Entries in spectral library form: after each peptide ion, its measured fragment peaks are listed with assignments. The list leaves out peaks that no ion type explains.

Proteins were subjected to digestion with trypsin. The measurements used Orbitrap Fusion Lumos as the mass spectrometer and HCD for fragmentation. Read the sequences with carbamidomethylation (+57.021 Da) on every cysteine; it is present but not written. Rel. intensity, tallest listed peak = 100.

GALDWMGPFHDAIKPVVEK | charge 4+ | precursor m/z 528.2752
mz[129.066]=12 <b2>
mz[129.103]=23 <y1-H2O>
mz[147.113]=10 <y1>
mz[159.092]=40 <imm W>
mz[197.129]=9 <internal-PV>
mz[201.124]=12 <internal-LD-CO>
mz[229.119]=18 <internal-LD>
mz[242.151]=7 <b3>
mz[274.120]=40 <internal-DW-CO>
mz[276.156]=8 <y2>
mz[286.177]=10 <y5^2>
mz[302.115]=39 <internal-DW>
mz[357.178]=7 <b4>
mz[375.225]=9 <y3>
mz[415.199]=10 <internal-LDW>
mz[460.596]=10 <y12^3>
mz[479.603]=21 <y13^3>
mz[523.283]=11 <y14^3>
mz[568.329]=12 <y10^2>
mz[571.347]=28 <y5>
mz[585.310]=7 <y15^3>
mz[623.653]=9 <y16^3>
mz[641.863]=7 <y11^2>
mz[690.390]=23 <y12^2>
mz[699.442]=8 <y6>
mz[718.900]=100 <y13^2>
mz[784.421]=69 <y14^2>
mz[877.460]=11 <y15^2>
mz[934.974]=8 <y16^2>
mz[998.591]=8 <y9>
Conf.: almost certain